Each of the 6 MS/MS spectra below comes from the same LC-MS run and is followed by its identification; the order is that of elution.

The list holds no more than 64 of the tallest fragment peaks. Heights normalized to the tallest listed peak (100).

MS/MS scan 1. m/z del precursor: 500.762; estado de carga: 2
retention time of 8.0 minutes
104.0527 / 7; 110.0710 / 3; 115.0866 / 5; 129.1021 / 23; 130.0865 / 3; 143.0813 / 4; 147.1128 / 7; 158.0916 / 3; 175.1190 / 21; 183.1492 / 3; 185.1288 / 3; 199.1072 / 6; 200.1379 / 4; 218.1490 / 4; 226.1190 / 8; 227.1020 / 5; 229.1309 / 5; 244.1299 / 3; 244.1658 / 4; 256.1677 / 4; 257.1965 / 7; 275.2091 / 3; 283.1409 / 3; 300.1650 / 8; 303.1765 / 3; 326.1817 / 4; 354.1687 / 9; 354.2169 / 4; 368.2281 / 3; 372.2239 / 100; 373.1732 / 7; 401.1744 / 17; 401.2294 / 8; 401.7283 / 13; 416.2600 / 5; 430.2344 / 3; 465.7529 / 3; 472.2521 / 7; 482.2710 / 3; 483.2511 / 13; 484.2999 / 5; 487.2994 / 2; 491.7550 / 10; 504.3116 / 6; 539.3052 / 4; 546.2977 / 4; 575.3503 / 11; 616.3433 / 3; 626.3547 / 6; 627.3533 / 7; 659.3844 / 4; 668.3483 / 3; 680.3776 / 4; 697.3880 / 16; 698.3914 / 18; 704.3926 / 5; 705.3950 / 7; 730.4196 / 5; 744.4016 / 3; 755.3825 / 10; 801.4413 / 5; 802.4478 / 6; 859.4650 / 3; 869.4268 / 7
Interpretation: QQQEAIQR
Est. probability: 90%
Bond coverage: 6 of 7 | Protein: Sulfatase-modifying factor enzyme domain-containing protein (Amuc_1078, B2UR19) | Protein positions: 319-326 | Organism: Akkermansia muciniphila
Peak annotations:
104.0527 / 7 <?>; 110.0710 / 3 <?>; 115.0866 / 5 <?>; 129.1021 / 23 <?>; 130.0865 / 3 <?>; 143.0813 / 4 <?>; 147.1128 / 7 <?>; 158.0916 / 3 <y1-NH3>; 175.1190 / 21 <y1>; 183.1492 / 3 <?>; 185.1288 / 3 <?>; 199.1072 / 6 <?>; 200.1379 / 4 <?>; 218.1490 / 4 <?>; 226.1190 / 8 <?>; 227.1020 / 5 <?>; 229.1309 / 5 <a2>; 244.1299 / 3 <?>; 244.1658 / 4 <?>; 256.1677 / 4 <?>; 257.1965 / 7 <?>; 275.2091 / 3 <?>; 283.1409 / 3 <?>; 300.1650 / 8 <y5-NH3 2+>; 303.1765 / 3 <y2>; 326.1817 / 4 <?>; 354.1687 / 9 <?>; 354.2169 / 4 <?>; 368.2281 / 3 <?>; 372.2239 / 100 <?>; 373.1732 / 7 <?>; 401.1744 / 17 <?>; 401.2294 / 8 <?>; 401.7283 / 13 <?>; 416.2600 / 5 <y3>; 430.2344 / 3 <?>; 465.7529 / 3 <?>; 472.2521 / 7 <?>; 482.2710 / 3 <?>; 483.2511 / 13 <?>; 484.2999 / 5 <?>; 487.2994 / 2 <y4>; 491.7550 / 10 <p-H2O 2+>; 504.3116 / 6 <?>; 539.3052 / 4 <?>; 546.2977 / 4 <?>; 575.3503 / 11 <?>; 616.3433 / 3 <y5>; 626.3547 / 6 <?>; 627.3533 / 7 <?>; 659.3844 / 4 <?>; 668.3483 / 3 <?>; 680.3776 / 4 <?>; 697.3880 / 16 <?>; 698.3914 / 18 <?>; 704.3926 / 5 <?>; 705.3950 / 7 <?>; 730.4196 / 5 <?>; 744.4016 / 3 <y6>; 755.3825 / 10 <?>; 801.4413 / 5 <?>; 802.4478 / 6 <?>; 859.4650 / 3 <?>; 869.4268 / 7 <?>
Another precursor seems to contribute: KPLETGAPEASAAKK, 3+, precursor 499.95. Ions: 147.1128 is y1, 275.2091 is y2, 504.3116 is y5, 575.3503 is y6, 626.3547 is b6, 697.3880 is b7, 704.3926 is y7

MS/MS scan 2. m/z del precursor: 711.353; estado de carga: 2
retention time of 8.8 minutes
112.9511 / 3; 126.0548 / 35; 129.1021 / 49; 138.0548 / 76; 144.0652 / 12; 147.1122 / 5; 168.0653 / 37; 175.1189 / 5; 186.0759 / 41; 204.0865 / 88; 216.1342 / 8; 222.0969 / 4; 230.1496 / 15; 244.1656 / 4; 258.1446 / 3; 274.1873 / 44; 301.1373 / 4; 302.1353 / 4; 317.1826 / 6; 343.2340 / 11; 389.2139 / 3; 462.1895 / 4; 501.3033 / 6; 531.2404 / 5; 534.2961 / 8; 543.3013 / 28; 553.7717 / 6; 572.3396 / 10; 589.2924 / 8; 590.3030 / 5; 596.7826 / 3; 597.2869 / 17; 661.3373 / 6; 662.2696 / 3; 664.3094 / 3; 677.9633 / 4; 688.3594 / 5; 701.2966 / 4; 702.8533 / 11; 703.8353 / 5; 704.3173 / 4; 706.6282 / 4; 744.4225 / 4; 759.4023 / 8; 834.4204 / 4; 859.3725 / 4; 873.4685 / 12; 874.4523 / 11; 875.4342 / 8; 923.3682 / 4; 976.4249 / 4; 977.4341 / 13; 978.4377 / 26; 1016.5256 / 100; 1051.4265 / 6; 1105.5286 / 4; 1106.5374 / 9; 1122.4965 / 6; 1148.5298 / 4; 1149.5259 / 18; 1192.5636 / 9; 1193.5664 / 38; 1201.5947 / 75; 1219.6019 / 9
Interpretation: TKSKCDAVAEDVR
Est. probability: 90%
Bond coverage: 9 of 12 | Protein: Saccharopine dehydrogenase (Amuc_0148, B2ULU8) | Protein positions: 36-48 | Organism: Akkermansia muciniphila
Peak annotations:
112.9511 / 3 <?>; 126.0548 / 35 <?>; 129.1021 / 49 <?>; 138.0548 / 76 <?>; 144.0652 / 12 <?>; 147.1122 / 5 <?>; 168.0653 / 37 <?>; 175.1189 / 5 <y1>; 186.0759 / 41 <?>; 204.0865 / 88 <?>; 216.1342 / 8 <?>; 222.0969 / 4 <?>; 230.1496 / 15 <b2>; 244.1656 / 4 <?>; 258.1446 / 3 <?>; 274.1873 / 44 <y2>; 301.1373 / 4 <?>; 302.1353 / 4 <?>; 317.1826 / 6 <b3>; 343.2340 / 11 <?>; 389.2139 / 3 <y3>; 462.1895 / 4 <?>; 501.3033 / 6 <?>; 531.2404 / 5 <?>; 534.2961 / 8 <?>; 543.3013 / 28 <?>; 553.7717 / 6 <?>; 572.3396 / 10 <?>; 589.2924 / 8 <y5>; 590.3030 / 5 <?>; 596.7826 / 3 <y11 2+>; 597.2869 / 17 <?>; 661.3373 / 6 <?>; 662.2696 / 3 <?>; 664.3094 / 3 <?>; 677.9633 / 4 <?>; 688.3594 / 5 <y6>; 701.2966 / 4 <?>; 702.8533 / 11 <?>; 703.8353 / 5 <?>; 704.3173 / 4 <?>; 706.6282 / 4 <?>; 744.4225 / 4 <?>; 759.4023 / 8 <y7>; 834.4204 / 4 <?>; 859.3725 / 4 <?>; 873.4685 / 12 <?>; 874.4523 / 11 <?>; 875.4342 / 8 <?>; 923.3682 / 4 <?>; 976.4249 / 4 <?>; 977.4341 / 13 <y9>; 978.4377 / 26 <?>; 1016.5256 / 100 <?>; 1051.4265 / 6 <?>; 1105.5286 / 4 <y10>; 1106.5374 / 9 <?>; 1122.4965 / 6 <?>; 1148.5298 / 4 <b11>; 1149.5259 / 18 <?>; 1192.5636 / 9 <y11>; 1193.5664 / 38 <?>; 1201.5947 / 75 <?>; 1219.6019 / 9 <?>

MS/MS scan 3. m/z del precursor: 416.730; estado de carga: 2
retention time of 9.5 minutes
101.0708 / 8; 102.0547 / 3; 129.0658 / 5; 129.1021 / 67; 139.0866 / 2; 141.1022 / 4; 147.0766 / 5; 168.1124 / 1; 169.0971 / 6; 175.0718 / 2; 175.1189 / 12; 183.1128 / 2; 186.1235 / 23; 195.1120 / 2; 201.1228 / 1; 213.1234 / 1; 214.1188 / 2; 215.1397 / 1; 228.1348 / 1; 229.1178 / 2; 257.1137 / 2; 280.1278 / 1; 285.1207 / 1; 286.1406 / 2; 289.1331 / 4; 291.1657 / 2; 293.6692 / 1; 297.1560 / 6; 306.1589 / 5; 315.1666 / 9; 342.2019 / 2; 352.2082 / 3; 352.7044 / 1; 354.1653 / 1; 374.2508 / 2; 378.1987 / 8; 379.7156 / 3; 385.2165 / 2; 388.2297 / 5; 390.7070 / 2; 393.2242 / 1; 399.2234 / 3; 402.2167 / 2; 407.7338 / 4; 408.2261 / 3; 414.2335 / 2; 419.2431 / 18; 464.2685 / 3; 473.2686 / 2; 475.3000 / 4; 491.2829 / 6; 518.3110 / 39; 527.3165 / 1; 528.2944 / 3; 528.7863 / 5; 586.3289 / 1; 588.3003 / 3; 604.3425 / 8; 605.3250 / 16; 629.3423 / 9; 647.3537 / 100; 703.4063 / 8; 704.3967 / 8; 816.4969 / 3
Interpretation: GAVNISGSK
Est. probability: 90%
Bond coverage: 5 of 8 | Protein: UDP-N-acetylglucosamine 1-carboxyvinyltransferase (murA, B2UNJ3) | Protein positions: 14-22 | Organism: Akkermansia muciniphila
Peak annotations:
101.0708 / 8 <a2>; 102.0547 / 3 <?>; 129.0658 / 5 <b2>; 129.1021 / 67 <y1-H2O>; 139.0866 / 2 <?>; 141.1022 / 4 <?>; 147.0766 / 5 <?>; 168.1124 / 1 <?>; 169.0971 / 6 <?>; 175.0718 / 2 <?>; 175.1189 / 12 <?>; 183.1128 / 2 <?>; 186.1235 / 23 <?>; 195.1120 / 2 <?>; 201.1228 / 1 <?>; 213.1234 / 1 <?>; 214.1188 / 2 <?>; 215.1397 / 1 <?>; 228.1348 / 1 <b3>; 229.1178 / 2 <?>; 257.1137 / 2 <?>; 280.1278 / 1 <?>; 285.1207 / 1 <?>; 286.1406 / 2 <?>; 289.1331 / 4 <?>; 291.1657 / 2 <y3>; 293.6692 / 1 <?>; 297.1560 / 6 <?>; 306.1589 / 5 <?>; 315.1666 / 9 <?>; 342.2019 / 2 <?>; 352.2082 / 3 <?>; 352.7044 / 1 <y7 2+>; 354.1653 / 1 <?>; 374.2508 / 2 <?>; 378.1987 / 8 <y4>; 379.7156 / 3 <?>; 385.2165 / 2 <?>; 388.2297 / 5 <?>; 390.7070 / 2 <?>; 393.2242 / 1 <?>; 399.2234 / 3 <?>; 402.2167 / 2 <?>; 407.7338 / 4 <?>; 408.2261 / 3 <?>; 414.2335 / 2 <?>; 419.2431 / 18 <?>; 464.2685 / 3 <?>; 473.2686 / 2 <y5-H2O>; 475.3000 / 4 <?>; 491.2829 / 6 <y5>; 518.3110 / 39 <?>; 527.3165 / 1 <?>; 528.2944 / 3 <?>; 528.7863 / 5 <?>; 586.3289 / 1 <?>; 588.3003 / 3 <y6-NH3>; 604.3425 / 8 <?>; 605.3250 / 16 <y6>; 629.3423 / 9 <?>; 647.3537 / 100 <?>; 703.4063 / 8 <?>; 704.3967 / 8 <y7>; 816.4969 / 3 <?>
Another precursor seems to contribute: GKEVLMR, 2+, precursor 416.74. Ions: 175.1189 is y1, 186.1235 is b2, 306.1589 is y2, 315.1666 is b3, 414.2335 is b4, 419.2431 is y3, 518.3110 is y4, 527.3165 is b5, 647.3537 is y5

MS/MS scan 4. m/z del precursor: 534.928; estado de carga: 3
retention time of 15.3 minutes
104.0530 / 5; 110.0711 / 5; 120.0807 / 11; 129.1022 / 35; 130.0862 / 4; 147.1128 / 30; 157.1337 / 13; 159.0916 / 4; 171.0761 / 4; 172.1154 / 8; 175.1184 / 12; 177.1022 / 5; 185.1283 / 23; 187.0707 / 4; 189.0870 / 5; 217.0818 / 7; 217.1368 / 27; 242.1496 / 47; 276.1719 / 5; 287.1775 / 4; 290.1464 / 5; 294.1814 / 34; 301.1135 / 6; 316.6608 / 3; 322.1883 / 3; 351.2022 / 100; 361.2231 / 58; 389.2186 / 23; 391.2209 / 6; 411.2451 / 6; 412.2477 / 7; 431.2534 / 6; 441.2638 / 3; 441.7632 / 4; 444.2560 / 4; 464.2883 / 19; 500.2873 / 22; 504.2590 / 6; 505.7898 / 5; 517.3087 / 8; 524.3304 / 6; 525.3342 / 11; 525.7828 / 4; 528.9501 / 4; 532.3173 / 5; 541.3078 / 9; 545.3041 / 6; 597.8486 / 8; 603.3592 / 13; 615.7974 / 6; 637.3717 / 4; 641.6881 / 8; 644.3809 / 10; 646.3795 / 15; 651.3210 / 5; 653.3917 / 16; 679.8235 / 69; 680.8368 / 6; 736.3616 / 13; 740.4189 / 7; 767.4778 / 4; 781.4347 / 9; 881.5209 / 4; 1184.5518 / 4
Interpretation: MIGANANAIDRGEDR
Est. probability: 99%
Bond coverage: 7 of 14 | Protein: Carbamoyl phosphate synthase large chain (carB, B2URJ1) | Protein positions: 115-129 | Organism: Akkermansia muciniphila
Peak annotations:
104.0530 / 5 <immonium M>; 110.0711 / 5 <?>; 120.0807 / 11 <?>; 129.1022 / 35 <?>; 130.0862 / 4 <?>; 147.1128 / 30 <?>; 157.1337 / 13 <?>; 159.0916 / 4 <?>; 171.0761 / 4 <?>; 172.1154 / 8 <?>; 175.1184 / 12 <y1>; 177.1022 / 5 <?>; 185.1283 / 23 <?>; 187.0707 / 4 <?>; 189.0870 / 5 <?>; 217.0818 / 7 <?>; 217.1368 / 27 <a2>; 242.1496 / 47 <?>; 276.1719 / 5 <?>; 287.1775 / 4 <?>; 290.1464 / 5 <y2>; 294.1814 / 34 <?>; 301.1135 / 6 <?>; 316.6608 / 3 <y5 2+>; 322.1883 / 3 <?>; 351.2022 / 100 <?>; 361.2231 / 58 <?>; 389.2186 / 23 <?>; 391.2209 / 6 <?>; 411.2451 / 6 <?>; 412.2477 / 7 <?>; 431.2534 / 6 <?>; 441.2638 / 3 <?>; 441.7632 / 4 <?>; 444.2560 / 4 <?>; 464.2883 / 19 <?>; 500.2873 / 22 <?>; 504.2590 / 6 <?>; 505.7898 / 5 <?>; 517.3087 / 8 <?>; 524.3304 / 6 <?>; 525.3342 / 11 <?>; 525.7828 / 4 <?>; 528.9501 / 4 <?>; 532.3173 / 5 <?>; 541.3078 / 9 <?>; 545.3041 / 6 <?>; 597.8486 / 8 <?>; 603.3592 / 13 <?>; 615.7974 / 6 <y11 2+>; 637.3717 / 4 <?>; 641.6881 / 8 <?>; 644.3809 / 10 <?>; 646.3795 / 15 <?>; 651.3210 / 5 <y12 2+>; 653.3917 / 16 <?>; 679.8235 / 69 <y13 2+>; 680.8368 / 6 <?>; 736.3616 / 13 <y14 2+>; 740.4189 / 7 <?>; 767.4778 / 4 <?>; 781.4347 / 9 <?>; 881.5209 / 4 <?>; 1184.5518 / 4 <?>

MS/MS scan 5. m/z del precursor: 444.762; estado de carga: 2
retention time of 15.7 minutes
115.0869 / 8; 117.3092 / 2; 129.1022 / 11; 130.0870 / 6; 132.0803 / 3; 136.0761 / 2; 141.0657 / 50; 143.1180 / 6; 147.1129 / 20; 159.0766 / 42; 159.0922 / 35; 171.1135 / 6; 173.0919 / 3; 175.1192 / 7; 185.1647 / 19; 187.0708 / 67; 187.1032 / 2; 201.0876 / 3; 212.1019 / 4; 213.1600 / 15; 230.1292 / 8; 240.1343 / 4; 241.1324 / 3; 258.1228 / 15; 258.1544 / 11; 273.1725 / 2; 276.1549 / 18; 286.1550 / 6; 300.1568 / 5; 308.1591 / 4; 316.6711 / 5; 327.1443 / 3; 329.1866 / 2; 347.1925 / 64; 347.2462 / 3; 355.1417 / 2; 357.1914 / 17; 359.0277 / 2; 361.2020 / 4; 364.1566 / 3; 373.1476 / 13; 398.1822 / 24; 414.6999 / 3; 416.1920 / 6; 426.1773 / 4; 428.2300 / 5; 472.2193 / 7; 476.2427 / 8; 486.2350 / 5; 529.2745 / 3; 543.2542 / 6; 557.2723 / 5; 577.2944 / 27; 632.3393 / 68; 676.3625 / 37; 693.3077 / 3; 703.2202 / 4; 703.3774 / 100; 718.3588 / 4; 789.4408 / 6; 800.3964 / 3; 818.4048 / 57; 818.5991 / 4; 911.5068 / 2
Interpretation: VLVTVSDR
Est. probability: 90%
Bond coverage: 5 of 7
Peak annotations:
115.0869 / 8 <?>; 117.3092 / 2 <?>; 129.1022 / 11 <?>; 130.0870 / 6 <?>; 132.0803 / 3 <?>; 136.0761 / 2 <?>; 141.0657 / 50 <?>; 143.1180 / 6 <?>; 147.1129 / 20 <?>; 159.0766 / 42 <?>; 159.0922 / 35 <?>; 171.1135 / 6 <?>; 173.0919 / 3 <?>; 175.1192 / 7 <y1>; 185.1647 / 19 <a2>; 187.0708 / 67 <?>; 187.1032 / 2 <?>; 201.0876 / 3 <?>; 212.1019 / 4 <?>; 213.1600 / 15 <b2>; 230.1292 / 8 <?>; 240.1343 / 4 <?>; 241.1324 / 3 <?>; 258.1228 / 15 <?>; 258.1544 / 11 <?>; 273.1725 / 2 <?>; 276.1549 / 18 <?>; 286.1550 / 6 <?>; 300.1568 / 5 <?>; 308.1591 / 4 <?>; 316.6711 / 5 <?>; 327.1443 / 3 <?>; 329.1866 / 2 <?>; 347.1925 / 64 <?>; 347.2462 / 3 <?>; 355.1417 / 2 <?>; 357.1914 / 17 <?>; 359.0277 / 2 <?>; 361.2020 / 4 <?>; 364.1566 / 3 <?>; 373.1476 / 13 <?>; 398.1822 / 24 <?>; 414.6999 / 3 <?>; 416.1920 / 6 <?>; 426.1773 / 4 <?>; 428.2300 / 5 <?>; 472.2193 / 7 <?>; 476.2427 / 8 <y4>; 486.2350 / 5 <?>; 529.2745 / 3 <?>; 543.2542 / 6 <?>; 557.2723 / 5 <?>; 577.2944 / 27 <y5>; 632.3393 / 68 <?>; 676.3625 / 37 <y6>; 693.3077 / 3 <?>; 703.2202 / 4 <?>; 703.3774 / 100 <?>; 718.3588 / 4 <?>; 789.4408 / 6 <y7>; 800.3964 / 3 <?>; 818.4048 / 57 <?>; 818.5991 / 4 <?>; 911.5068 / 2 <?>
Another precursor seems to contribute: ADAWVAEK, 2+, precursor 445.23. Ions: 147.1129 is y1, 187.0708 is b2, 276.1549 is y2, 347.1925 is y3, 543.2542 is b5, 632.3393 is y5, 703.3774 is y6, 818.4048 is y7

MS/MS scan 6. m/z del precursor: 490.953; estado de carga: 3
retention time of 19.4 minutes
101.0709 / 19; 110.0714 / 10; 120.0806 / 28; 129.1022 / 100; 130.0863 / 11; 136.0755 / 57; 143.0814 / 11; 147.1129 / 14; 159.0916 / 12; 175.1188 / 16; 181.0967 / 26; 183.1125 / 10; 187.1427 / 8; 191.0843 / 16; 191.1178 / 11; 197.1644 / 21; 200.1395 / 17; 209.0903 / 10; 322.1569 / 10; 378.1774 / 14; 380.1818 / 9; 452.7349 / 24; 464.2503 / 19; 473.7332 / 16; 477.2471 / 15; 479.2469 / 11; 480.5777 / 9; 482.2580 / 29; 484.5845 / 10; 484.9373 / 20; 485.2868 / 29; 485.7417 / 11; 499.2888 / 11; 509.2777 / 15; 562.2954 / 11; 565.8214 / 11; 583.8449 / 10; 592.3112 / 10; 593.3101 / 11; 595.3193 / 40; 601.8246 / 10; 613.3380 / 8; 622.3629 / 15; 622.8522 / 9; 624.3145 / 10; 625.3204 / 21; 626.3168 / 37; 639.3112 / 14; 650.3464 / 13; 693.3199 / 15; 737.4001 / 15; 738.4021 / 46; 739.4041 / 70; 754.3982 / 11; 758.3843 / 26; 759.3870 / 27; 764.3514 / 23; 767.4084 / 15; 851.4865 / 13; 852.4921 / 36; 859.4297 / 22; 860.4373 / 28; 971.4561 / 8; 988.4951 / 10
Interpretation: QVLLIHKEFSTR
Est. probability: 90%
Bond coverage: 7 of 11 | Protein: Sulfite reductase (NADPH) (Amuc_1294, B2URN3) | Protein positions: 279-290 | Organism: Akkermansia muciniphila
Peak annotations:
101.0709 / 19 <a1>; 110.0714 / 10 <immonium H>; 120.0806 / 28 <immonium F>; 129.1022 / 100 <?>; 130.0863 / 11 <?>; 136.0755 / 57 <?>; 143.0814 / 11 <?>; 147.1129 / 14 <?>; 159.0916 / 12 <?>; 175.1188 / 16 <y1>; 181.0967 / 26 <?>; 183.1125 / 10 <?>; 187.1427 / 8 <?>; 191.0843 / 16 <?>; 191.1178 / 11 <?>; 197.1644 / 21 <?>; 200.1395 / 17 <a2>; 209.0903 / 10 <?>; 322.1569 / 10 <?>; 378.1774 / 14 <?>; 380.1818 / 9 <?>; 452.7349 / 24 <y7 2+>; 464.2503 / 19 <?>; 473.7332 / 16 <?>; 477.2471 / 15 <?>; 479.2469 / 11 <?>; 480.5777 / 9 <?>; 482.2580 / 29 <?>; 484.5845 / 10 <?>; 484.9373 / 20 <?>; 485.2868 / 29 <?>; 485.7417 / 11 <?>; 499.2888 / 11 <?>; 509.2777 / 15 <y8 2+>; 562.2954 / 11 <?>; 565.8214 / 11 <y9 2+>; 583.8449 / 10 <?>; 592.3112 / 10 <?>; 593.3101 / 11 <?>; 595.3193 / 40 <?>; 601.8246 / 10 <?>; 613.3380 / 8 <?>; 622.3629 / 15 <y10 2+>; 622.8522 / 9 <?>; 624.3145 / 10 <?>; 625.3204 / 21 <?>; 626.3168 / 37 <?>; 639.3112 / 14 <y5>; 650.3464 / 13 <?>; 693.3199 / 15 <?>; 737.4001 / 15 <?>; 738.4021 / 46 <?>; 739.4041 / 70 <?>; 754.3982 / 11 <?>; 758.3843 / 26 <?>; 759.3870 / 27 <?>; 764.3514 / 23 <?>; 767.4084 / 15 <y6>; 851.4865 / 13 <?>; 852.4921 / 36 <?>; 859.4297 / 22 <?>; 860.4373 / 28 <?>; 971.4561 / 8 <?>; 988.4951 / 10 <?>

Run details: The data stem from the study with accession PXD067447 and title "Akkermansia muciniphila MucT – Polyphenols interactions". The sample is from Akkermansia muciniphila ATCC BAA-835. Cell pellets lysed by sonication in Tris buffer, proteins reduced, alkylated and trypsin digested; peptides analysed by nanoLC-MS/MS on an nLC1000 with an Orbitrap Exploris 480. Conditions of this sample: strain: MucT (ATCC BAA-835); material: cells; medium: basal medium; treatment: vehicle control; time: 12 h. Peptides were generated by digestion with trypsin. Fragment spectra were generated by HCD and measured on Orbitrap Exploris 480.